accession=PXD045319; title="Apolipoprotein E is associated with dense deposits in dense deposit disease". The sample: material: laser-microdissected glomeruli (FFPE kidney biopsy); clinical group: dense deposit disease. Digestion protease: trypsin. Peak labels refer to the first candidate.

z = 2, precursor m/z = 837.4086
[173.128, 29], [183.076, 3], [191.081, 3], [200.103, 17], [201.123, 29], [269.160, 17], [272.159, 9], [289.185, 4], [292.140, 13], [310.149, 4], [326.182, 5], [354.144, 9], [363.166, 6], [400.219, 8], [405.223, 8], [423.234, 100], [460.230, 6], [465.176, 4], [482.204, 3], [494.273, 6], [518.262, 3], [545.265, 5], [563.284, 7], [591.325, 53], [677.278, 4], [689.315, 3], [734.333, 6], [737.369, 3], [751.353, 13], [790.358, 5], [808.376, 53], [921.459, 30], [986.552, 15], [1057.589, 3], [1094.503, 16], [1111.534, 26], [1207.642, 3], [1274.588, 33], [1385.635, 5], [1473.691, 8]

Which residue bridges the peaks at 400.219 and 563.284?
The difference is 163.065, which corresponds to tyrosine (Y), residue mass 163.063.

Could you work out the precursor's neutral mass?
1672.803 Da [(m/z − 1.00728) × 2].

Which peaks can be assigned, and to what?
269.160 is y2+, 326.182 is y3+, 423.234 is y4+, 494.273 is y5+, 591.325 is y6+, 751.353 is y7+, 808.376 is y8+, 921.459 is y9+, 1111.534 is y10+, 1274.588 is y11+, 1473.691 is y13+, 201.123 is b2+, 272.159 is b3+, 400.219 is b4+, 563.284 is b5+, 405.223 is y4-H2O+, 1385.635 is y12-NH3+, 173.128 is a2+, 200.103 is int(AQ), 292.140 is int(PGH), 354.144 is int(YW[Trp->Kynurenin]), 363.166 is int(AQY), 460.230 is int(PAPGH), 482.204 is int(QYW[Trp->Kynurenin])

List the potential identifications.
* SIAQYW[Trp->Kynurenin]LGC[Carbamidomethyl]PAPGHL (fairly high)

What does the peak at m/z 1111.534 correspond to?
m/z 1111.534, ion y10+, the last 10 residues (WLGCPAPGHL), charge 1+.

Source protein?
Vitronectin (VTN, P04004), residues 464 to 478.

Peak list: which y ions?
y2, y3, y4, y5, y6, y7, y8, y9, y10, y11 and y13.

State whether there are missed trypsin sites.
Zero.